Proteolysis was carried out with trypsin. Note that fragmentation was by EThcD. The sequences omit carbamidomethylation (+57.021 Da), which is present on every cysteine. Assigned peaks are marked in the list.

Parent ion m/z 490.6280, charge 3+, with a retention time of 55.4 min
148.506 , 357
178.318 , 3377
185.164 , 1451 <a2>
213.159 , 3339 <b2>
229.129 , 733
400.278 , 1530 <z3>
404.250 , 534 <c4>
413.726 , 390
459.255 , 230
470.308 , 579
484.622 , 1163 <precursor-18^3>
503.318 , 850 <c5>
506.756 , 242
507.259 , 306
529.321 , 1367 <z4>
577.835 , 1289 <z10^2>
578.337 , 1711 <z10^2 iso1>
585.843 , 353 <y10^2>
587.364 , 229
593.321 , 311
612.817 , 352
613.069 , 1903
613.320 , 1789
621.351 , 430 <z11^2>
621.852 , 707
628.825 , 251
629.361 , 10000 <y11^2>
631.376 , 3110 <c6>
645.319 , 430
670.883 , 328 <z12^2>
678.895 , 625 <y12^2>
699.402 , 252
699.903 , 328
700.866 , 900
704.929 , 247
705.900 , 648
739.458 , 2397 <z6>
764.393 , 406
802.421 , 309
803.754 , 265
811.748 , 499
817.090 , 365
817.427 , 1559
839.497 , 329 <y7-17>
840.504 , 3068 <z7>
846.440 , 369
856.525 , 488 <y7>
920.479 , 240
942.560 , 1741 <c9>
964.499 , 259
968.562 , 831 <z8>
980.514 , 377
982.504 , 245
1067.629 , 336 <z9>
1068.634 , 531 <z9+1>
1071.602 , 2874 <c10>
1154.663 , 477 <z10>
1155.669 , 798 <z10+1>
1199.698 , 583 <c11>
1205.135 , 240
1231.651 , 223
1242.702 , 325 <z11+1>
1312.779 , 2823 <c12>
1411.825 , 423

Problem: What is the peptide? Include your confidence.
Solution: LVSSVQTLPEKLR (0.99)